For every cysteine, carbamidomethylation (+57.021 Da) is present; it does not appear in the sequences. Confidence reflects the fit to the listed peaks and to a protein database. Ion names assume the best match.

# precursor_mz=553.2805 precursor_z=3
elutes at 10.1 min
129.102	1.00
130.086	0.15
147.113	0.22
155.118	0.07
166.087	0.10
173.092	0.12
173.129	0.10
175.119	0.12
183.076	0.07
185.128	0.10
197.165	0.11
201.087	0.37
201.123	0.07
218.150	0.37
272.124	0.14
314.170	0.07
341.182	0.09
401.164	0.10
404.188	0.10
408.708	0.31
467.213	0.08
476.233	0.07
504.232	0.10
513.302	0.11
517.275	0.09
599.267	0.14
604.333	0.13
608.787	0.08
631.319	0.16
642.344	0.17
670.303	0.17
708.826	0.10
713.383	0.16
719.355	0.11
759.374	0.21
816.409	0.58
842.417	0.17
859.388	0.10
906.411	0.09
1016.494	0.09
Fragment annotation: [(129.102, "y1-H2O"), (130.086, "y1-NH3"), (147.113, "y1"), (173.092, "int AE-CO"), (183.076, "int AE-H2O"), (185.128, "int LA"), (201.087, "int AE"), (201.123, "y2-NH3"), (218.150, "y2"), (272.124, "int AEA"), (314.170, "int LAE"), (341.182, "int PDK"), (401.164, "int AEAE"), (408.708, "y7++"), (476.233, "y4"), (513.302, "b5"), (599.267, "int PDKEE"), (604.333, "y5"), (608.787, "y11++"), (642.344, "b6"), (670.303, "int PDKEEA"), (708.826, "y13++"), (713.383, "b7"), (719.355, "y6"), (816.409, "y7"), (842.417, "b8"), (1016.494, "y9")]
Candidates:
1. KLAEAEAEPDKEEAK (confidence 0.99)
Elemental formula: C70H116N18O28 | Monoisotopic mass: 1656.8206 Da | Matched intensity: 78% | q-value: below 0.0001 | Protein: Adventurous gliding motility protein AgmX (agmX, Q1D2V2) | Organism: Myxococcus xanthus | Residues the ladder does not order: K1-L2, A3-E4
Probable second peptide in the scan: VTM[+15.9949]QNLNDR (2+, m/z 553.77): y1 175.119, y3 404.188, y4 517.275, y5 631.319, y6 759.374, y7 906.411

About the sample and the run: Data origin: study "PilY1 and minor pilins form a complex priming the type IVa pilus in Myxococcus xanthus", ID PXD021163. Species sampled: Myxococcus xanthus DK 1622. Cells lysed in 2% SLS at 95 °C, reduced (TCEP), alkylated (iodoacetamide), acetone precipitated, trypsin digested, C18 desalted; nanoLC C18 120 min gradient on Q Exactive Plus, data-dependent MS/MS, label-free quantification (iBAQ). Sample conditions: strain: DK1622 derivative. Proteins were cut into peptides with trypsin.